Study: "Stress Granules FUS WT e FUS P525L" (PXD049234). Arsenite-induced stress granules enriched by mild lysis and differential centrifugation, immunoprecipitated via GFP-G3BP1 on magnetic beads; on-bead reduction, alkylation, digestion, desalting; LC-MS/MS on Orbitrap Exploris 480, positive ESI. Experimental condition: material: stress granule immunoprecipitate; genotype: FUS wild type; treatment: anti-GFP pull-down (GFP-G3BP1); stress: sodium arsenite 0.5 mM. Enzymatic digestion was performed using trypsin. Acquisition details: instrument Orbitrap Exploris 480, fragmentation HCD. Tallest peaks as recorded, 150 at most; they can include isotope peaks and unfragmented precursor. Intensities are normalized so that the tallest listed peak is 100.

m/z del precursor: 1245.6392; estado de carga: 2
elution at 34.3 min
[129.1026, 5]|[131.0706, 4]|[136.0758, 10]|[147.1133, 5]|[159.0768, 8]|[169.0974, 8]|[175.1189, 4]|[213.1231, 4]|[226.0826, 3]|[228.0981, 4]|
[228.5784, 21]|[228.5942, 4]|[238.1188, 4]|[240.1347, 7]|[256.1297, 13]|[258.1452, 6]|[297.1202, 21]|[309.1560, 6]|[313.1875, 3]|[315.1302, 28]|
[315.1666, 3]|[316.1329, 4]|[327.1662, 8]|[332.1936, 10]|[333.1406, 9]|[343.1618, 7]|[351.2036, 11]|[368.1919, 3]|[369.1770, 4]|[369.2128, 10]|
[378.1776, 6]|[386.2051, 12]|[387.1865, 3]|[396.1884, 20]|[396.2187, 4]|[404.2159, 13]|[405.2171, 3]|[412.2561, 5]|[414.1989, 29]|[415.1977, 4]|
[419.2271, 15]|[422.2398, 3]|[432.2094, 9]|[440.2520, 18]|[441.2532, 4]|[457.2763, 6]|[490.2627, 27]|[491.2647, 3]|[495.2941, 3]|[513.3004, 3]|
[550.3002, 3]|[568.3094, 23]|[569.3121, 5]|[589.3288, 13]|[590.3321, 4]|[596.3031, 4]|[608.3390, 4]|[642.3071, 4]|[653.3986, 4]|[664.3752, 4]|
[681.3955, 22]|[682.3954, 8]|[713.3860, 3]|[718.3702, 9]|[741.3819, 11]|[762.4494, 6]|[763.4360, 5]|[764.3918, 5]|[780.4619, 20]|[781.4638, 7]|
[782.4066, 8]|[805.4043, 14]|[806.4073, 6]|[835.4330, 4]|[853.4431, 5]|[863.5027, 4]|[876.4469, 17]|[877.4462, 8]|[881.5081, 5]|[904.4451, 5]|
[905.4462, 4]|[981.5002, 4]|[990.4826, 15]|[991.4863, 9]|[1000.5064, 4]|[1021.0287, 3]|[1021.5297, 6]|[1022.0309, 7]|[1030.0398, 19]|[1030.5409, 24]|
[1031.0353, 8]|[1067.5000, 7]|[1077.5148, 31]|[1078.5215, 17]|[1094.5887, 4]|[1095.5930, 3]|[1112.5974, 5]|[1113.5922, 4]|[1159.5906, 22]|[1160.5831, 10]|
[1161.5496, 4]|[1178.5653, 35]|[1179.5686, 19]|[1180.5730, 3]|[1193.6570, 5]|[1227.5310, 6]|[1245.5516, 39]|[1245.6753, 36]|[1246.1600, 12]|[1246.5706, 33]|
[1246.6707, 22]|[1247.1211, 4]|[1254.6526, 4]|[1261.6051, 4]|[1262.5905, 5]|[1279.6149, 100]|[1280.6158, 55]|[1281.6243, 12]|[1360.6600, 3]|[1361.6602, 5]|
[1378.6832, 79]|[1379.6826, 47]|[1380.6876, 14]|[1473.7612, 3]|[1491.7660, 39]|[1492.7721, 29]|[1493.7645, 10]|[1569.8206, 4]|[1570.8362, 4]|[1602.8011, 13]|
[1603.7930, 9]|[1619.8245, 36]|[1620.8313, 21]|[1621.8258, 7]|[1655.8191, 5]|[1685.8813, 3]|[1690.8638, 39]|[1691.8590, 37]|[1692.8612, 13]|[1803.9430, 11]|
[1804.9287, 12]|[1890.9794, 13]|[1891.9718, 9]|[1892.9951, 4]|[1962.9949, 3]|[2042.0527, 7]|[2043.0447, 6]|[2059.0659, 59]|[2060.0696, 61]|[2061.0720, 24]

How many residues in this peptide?
26 residues in total.

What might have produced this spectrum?
ASSSVPASLAQLVTTSNASEVASGQK (very strong, 99%)

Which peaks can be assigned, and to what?
129.1026 -> y1-H2O; 147.1133 -> y1; 159.0768 -> b2; 169.0974 -> PA internal; 228.0981 -> b3-H2O; 238.1188 -> PAS-H2O internal; 256.1297 -> PAS internal; 258.1452 -> y2-NH3; 313.1875 -> LAQ internal; 315.1302 -> b4-H2O; 315.1666 -> y3-NH3; 316.1329 -> b4-H2O isotope; 332.1936 -> y3; 333.1406 -> b4; 369.2128 -> PASL internal; 387.1865 -> ASEV internal; 404.2159 -> a5; 405.2171 -> a5 isotope; 412.2561 -> AQLV internal; 414.1989 -> b5-H2O; 419.2271 -> y4; 432.2094 -> b5; 440.2520 -> PASLA internal; 441.2532 -> PASLA internal isotope; 490.2627 -> y5; 491.2647 -> y5 isotope; 568.3094 -> PASLAQ internal; 569.3121 -> PASLAQ internal isotope; 589.3288 -> y6; 590.3321 -> y6 isotope; 718.3702 -> y7; 782.4066 -> b9-H2O; 805.4043 -> y8; 806.4073 -> y8 isotope; 853.4431 -> b10-H2O; 876.4469 -> y9; 877.4462 -> y9 isotope; 990.4826 -> y10; 991.4863 -> y10 isotope; 1021.0287 -> y21-H2O(2+); 1021.5297 -> y21-NH3(2+); 1022.0309 -> y21-NH3(2+) isotope; 1030.0398 -> y21(2+); 1030.5409 -> y21(2+) isotope; 1031.0353 -> y21(2+) 2nd isotope; 1077.5148 -> y11; 1078.5215 -> y11 isotope; 1094.5887 -> b12-H2O; 1095.5930 -> b12-H2O isotope; 1112.5974 -> b12; 1113.5922 -> b12 isotope; 1161.5496 -> y12-NH3; 1178.5653 -> y12; 1179.5686 -> y12 isotope; 1180.5730 -> y12 2nd isotope; 1193.6570 -> b13-H2O; 1261.6051 -> y13-H2O; 1262.5905 -> y13-NH3; 1279.6149 -> y13; 1280.6158 -> y13 isotope; 1281.6243 -> y13 2nd isotope; 1360.6600 -> y14-H2O; 1361.6602 -> y14-NH3; 1378.6832 -> y14; 1379.6826 -> y14 isotope; 1380.6876 -> y14 2nd isotope; 1473.7612 -> y15-H2O; 1491.7660 -> y15; 1492.7721 -> y15 isotope; 1493.7645 -> y15 2nd isotope; 1602.8011 -> y16-NH3; 1603.7930 -> y16-NH3 isotope; 1619.8245 -> y16; 1620.8313 -> y16 isotope; 1621.8258 -> y16 2nd isotope; 1685.8813 -> b18; 1690.8638 -> y17; 1691.8590 -> y17 isotope; 1692.8612 -> y17 2nd isotope; 1803.9430 -> y18; 1890.9794 -> y19; 1891.9718 -> y19 isotope; 2042.0527 -> y21-NH3; 2043.0447 -> y21-NH3 isotope; 2059.0659 -> y21; 2060.0696 -> y21 isotope; 2061.0720 -> y21 2nd isotope

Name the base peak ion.
Peak at m/z 1279.6149, assigned y13: the last 13 residues (TTSNASEVASGQK), charge 1+.